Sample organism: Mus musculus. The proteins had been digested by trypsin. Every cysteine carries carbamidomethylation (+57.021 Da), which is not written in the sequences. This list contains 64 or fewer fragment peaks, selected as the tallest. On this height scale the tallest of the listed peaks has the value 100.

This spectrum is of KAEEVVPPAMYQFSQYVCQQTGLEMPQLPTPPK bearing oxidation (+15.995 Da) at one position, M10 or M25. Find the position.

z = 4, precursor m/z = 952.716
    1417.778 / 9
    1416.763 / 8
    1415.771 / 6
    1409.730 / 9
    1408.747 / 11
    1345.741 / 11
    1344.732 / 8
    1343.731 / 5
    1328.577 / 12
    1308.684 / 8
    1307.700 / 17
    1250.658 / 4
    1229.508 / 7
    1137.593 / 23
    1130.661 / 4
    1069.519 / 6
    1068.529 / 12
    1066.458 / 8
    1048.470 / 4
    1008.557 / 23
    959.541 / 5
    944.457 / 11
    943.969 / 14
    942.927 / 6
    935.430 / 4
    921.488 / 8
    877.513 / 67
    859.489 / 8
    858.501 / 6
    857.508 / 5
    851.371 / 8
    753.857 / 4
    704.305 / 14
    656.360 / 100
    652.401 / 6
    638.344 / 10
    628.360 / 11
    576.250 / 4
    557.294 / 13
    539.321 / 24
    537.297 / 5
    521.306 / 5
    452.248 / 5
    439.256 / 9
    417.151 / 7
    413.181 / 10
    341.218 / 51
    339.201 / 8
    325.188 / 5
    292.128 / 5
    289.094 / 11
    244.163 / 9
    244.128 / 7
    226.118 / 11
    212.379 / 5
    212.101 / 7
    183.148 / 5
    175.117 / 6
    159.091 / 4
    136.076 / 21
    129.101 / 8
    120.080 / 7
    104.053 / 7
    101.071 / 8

The site is M10: KAEEVVPPAM(ox)YQFSQYVCQQTGLEMPQLPTPPK. M10, not M25, is consistent with y9 at 1008.557, y10 at 1137.593 and y12 at 1307.700.

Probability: 99%
Peak identities: {"b6": 656.36, "y8": 877.51, "y3": 341.22, "y5": 539.32, "y10": 1137.59, "y9": 1008.56, "imm. Y": 136.08, "y12": 1307.70, "int. PPAM(ox)YQ": 704.31, "b5": 557.29, "b10": 1068.53, "y13": 1408.75, "int. PQ": 226.12, "a6": 628.36, "int. CQ": 289.09, "b6-H2O": 638.34, "int. PPAM(ox)": 413.18, "y8^2": 439.26, "y2": 244.16, "y1-H2O": 129.10, "b9": 921.49, "imm. Q": 101.07, "int. PQL": 339.20, "y8-H2O": 859.49, "imm. M": 104.05, "imm. F": 120.08, "b16^2": 942.93, "y6": 652.40, "int. YQ": 292.13, "y5-H2O": 521.31, "b9-H2O^2": 452.25, "y11": 1250.66, "b13^2": 753.86, "int. PPAM(ox)Y": 576.25}